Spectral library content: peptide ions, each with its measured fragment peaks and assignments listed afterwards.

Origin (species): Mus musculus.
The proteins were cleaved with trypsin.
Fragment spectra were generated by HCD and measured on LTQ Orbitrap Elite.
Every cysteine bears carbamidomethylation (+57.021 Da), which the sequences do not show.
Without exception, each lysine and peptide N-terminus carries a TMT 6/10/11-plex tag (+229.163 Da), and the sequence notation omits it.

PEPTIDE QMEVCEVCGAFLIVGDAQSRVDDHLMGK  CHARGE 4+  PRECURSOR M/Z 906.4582
102.055:0.202 (immonium E),
110.072:0.193 (immonium H),
112.076:0.274,
120.081:0.490 (immonium F),
124.076:0.084,
133.044:0.440 (immonium C(cam)),
136.076:0.079,
138.092:0.154,
164.107:0.170,
176.159:0.088,
195.114:0.118,
199.073:0.132,
218.061:0.198 (internal CG),
230.170:0.626 (cleaved tag),
248.181:0.502,
276.136:0.165 (internal GAF),
289.096:0.296 (internal CGA),
317.130:0.086 (internal VCG),
343.254:0.098,
358.230:0.205 (b1),
359.195:0.105,
376.279:0.182 (y1),
389.147:0.104 (internal EVC),
393.708:0.110,
433.299:0.164 (y2),
488.311:0.108,
489.273:0.223 (b2),
501.320:0.136,
503.730:0.155,
553.267:0.120,
564.338:0.435 (y3),
608.381:0.116,
614.389:0.137,
618.312:0.596 (b3),
675.162:0.115,
717.380:0.621 (b4),
786.409:0.143,
793.418:0.295 (y12++),
794.438:0.121,
814.486:0.247 (y5),
836.991:0.118,
877.416:0.459 (b5),
879.448:0.276 (y14++),
928.982:0.400 (y15++),
944.410:0.137,
978.478:0.213,
985.518:0.353 (y16++),
1006.457:1.000 (b6),
1042.073:0.230 (y17++),
1043.488:0.190,
1045.540:0.136,
1105.521:0.391 (b7),
1393.613:0.222 (b10)
Estimated confidence: 99%

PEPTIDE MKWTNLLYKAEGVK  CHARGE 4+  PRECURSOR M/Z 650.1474
110.071:0.254,
112.076:0.240,
120.081:0.133,
133.044:0.065,
136.076:0.235 (immonium Y),
138.092:0.108,
164.108:0.106,
175.120:0.069,
176.161:0.069,
177.451:0.062,
186.154:0.065,
188.160:0.079,
230.171:1.000 (cleaved tag),
248.182:0.195,
255.162:0.072,
256.131:0.061,
330.273:0.083,
343.258:0.082,
360.228:0.108,
376.275:0.327 (y1),
396.916:0.097,
405.254:0.087,
433.602:0.078,
438.277:0.064,
438.782:0.101,
451.614:0.070,
452.783:0.076 (b3++),
463.291:0.068,
464.545:0.064,
470.794:0.102,
471.049:0.062,
479.306:0.086,
489.362:0.093,
503.306:0.105 (b4++),
529.833:0.061,
532.369:0.199 (y3),
554.353:0.075,
560.326:0.268 (b5++),
602.867:0.177,
603.380:0.108,
616.869:0.140 (b6++),
626.895:0.087 (y7++),
642.363:0.070,
661.410:0.166 (y4),
673.413:0.139 (b7++),
683.430:0.114 (y8++),
688.407:0.073,
732.443:0.185 (y5),
733.456:0.079,
743.435:0.070,
801.495:0.095,
813.500:0.069,
813.812:0.071,
814.154:0.198,
814.822:0.248,
1033.605:0.073 (b11++),
1119.656:0.084 (b5),
1141.171:0.098,
1142.672:0.153,
1143.702:0.085,
1144.176:0.146,
1145.199:0.084,
1145.719:0.073,
1189.702:0.068
Estimated confidence: 99%

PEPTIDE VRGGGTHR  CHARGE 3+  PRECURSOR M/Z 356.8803
110.072:1.000 (immonium H),
111.056:0.053,
112.087:0.168 (immonium R-NH3),
113.071:0.071,
115.087:0.144,
116.071:0.106,
119.958:0.070,
120.965:0.045,
137.968:0.041,
140.082:0.043,
143.119:0.043,
146.082:0.059,
156.077:0.050,
156.594:0.061 (y2++),
158.082:0.094,
158.093:0.157 (y1-NH3),
170.082:0.064,
175.120:0.638 (y1),
175.157:0.123,
176.160:0.159,
188.160:0.077,
206.119:0.046,
230.171:0.354 (cleaved tag),
243.175:0.045 (b2++),
248.182:0.055,
252.147:0.040,
263.172:0.043 (b3-NH3++),
276.179:0.042,
276.207:0.175,
285.011:0.099,
286.011:0.114,
287.008:0.319,
295.152:0.101 (y2-NH3),
301.245:0.117 (a1),
312.179:0.155 (y2),
314.710:0.065,
329.240:0.148 (b1),
333.235:0.257,
343.221:0.078,
346.267:0.169,
348.240:0.056,
351.245:0.445,
363.246:0.365,
365.233:0.305,
378.740:0.046,
379.234:0.067 (b6++),
413.226:0.066 (y3),
433.764:0.074,
447.754:0.042,
455.754:0.067,
456.261:0.049,
457.260:0.073,
468.317:0.073 (b2-NH3),
470.249:0.081 (y4),
525.336:0.082 (b3-NH3),
527.270:0.072 (y5),
556.361:0.095,
567.265:0.055 (y6-NH3),
582.364:0.052 (b4-NH3),
584.291:0.172 (y6),
639.380:0.064 (b5-NH3),
712.427:0.052,
723.366:0.105 (y7-NH3),
729.462:0.110
Estimated confidence: 99%

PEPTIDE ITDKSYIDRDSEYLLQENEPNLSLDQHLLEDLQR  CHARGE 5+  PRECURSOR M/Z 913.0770
101.071:0.352 (immonium Q),
102.055:0.329 (immonium E),
110.071:0.946 (immonium H),
136.076:0.254 (immonium Y),
167.082:0.124,
175.119:0.428 (y1),
184.108:0.193 (internal PN-CO),
201.124:0.151 (internal LS),
212.103:0.859 (internal PN),
223.156:0.122,
226.083:0.123 (internal EN-H2O),
230.171:0.387 (cleaved tag),
242.151:0.171 (internal LQ),
244.093:0.217 (internal EN),
248.181:0.136,
249.099:0.189,
258.109:0.123 (internal QE),
323.135:0.168,
325.188:0.247 (internal PNL),
343.254:0.148 (b1),
355.126:0.121,
394.209:0.132,
412.219:0.132 (internal PNLS),
416.263:0.634 (y3),
512.284:0.178 (y8++),
531.290:0.313 (y4),
559.331:0.267 (b3),
628.004:0.168 (b12+++),
628.338:0.240 (b12+++ M+1),
660.333:0.411 (y5),
673.028:0.163,
682.358:0.333 (b13+++),
697.902:0.138 (b8++),
710.724:0.180,
711.055:0.262,
720.054:0.631 (b14+++),
748.417:0.133,
757.747:0.414 (b15+++),
763.759:0.132,
773.417:1.000 (y6),
791.104:0.152,
800.436:0.453 (b16+++),
834.461:0.131,
843.451:0.433 (b17+++),
881.465:0.226 (b18+++),
881.797:0.406 (b18+++ M+1),
886.501:0.952 (y7),
896.476:0.208,
919.136:0.149,
924.478:0.273 (b19+++),
932.992:0.156 (b12-NH3++),
941.508:0.162 (b12++),
1023.036:0.323 (b13++),
1023.551:0.749 (y8),
1066.084:0.180,
1079.576:0.402 (b14++),
1134.593:0.215 (y9-NH3),
1136.122:0.324 (b15++),
1151.621:0.253 (y9),
1200.153:0.122 (b16++),
1266.647:0.350 (y10),
1379.728:0.204 (y11),
1386.710:0.169,
1466.760:0.325 (y12)
Estimated confidence: 99%